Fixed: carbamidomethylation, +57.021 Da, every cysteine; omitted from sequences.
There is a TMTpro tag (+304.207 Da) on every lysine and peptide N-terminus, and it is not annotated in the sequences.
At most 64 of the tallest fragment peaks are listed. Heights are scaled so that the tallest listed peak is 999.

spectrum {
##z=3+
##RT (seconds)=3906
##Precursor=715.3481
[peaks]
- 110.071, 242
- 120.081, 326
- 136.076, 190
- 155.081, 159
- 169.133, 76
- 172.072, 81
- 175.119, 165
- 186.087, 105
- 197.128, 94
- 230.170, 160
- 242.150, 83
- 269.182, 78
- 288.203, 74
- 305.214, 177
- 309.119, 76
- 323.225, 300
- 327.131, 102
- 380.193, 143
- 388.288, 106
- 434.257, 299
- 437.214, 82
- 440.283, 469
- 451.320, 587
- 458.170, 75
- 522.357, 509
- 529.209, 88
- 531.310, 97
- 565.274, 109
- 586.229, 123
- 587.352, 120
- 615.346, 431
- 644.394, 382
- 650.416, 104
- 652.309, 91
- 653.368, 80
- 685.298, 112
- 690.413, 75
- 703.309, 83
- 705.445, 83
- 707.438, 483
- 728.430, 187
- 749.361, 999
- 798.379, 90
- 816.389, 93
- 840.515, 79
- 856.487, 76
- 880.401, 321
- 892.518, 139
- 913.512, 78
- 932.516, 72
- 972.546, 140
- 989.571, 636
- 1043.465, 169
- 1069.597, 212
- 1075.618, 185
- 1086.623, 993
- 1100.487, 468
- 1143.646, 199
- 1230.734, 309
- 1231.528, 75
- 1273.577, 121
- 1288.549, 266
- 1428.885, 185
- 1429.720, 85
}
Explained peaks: 120.08 [immonium F], 136.08 [immonium Y], 175.12 [y1], 305.21 [whole tag], 440.28 [a1], 565.27 [y5], 587.35 [a2], 615.35 [b2], 652.31 [y6], 728.43 [b3], 749.36 [y7], 856.49 [b4], 880.40 [y8], 913.51 [b5], 1043.47 [y9], 1100.49 [y10], 1231.53 [y11], 1288.55 [y12]
Call: YFLQGMGYMPSASMTR (0.99)
Modified residues: only the fixed ones
Theoretical neutral mass: 2143.0225 Da
Observed mass: 2143.022 Da

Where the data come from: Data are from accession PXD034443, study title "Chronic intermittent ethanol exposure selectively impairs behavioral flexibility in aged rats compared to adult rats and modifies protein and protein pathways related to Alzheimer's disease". Sample origin: Rattus norvegicus. Sample details: material: hippocampus; time: young adult (8 weeks old at start); tmt mix: ethanol gavage and water gavage rats; fraction: 23. The sample was digested using trypsin. Measured on Q Exactive HF.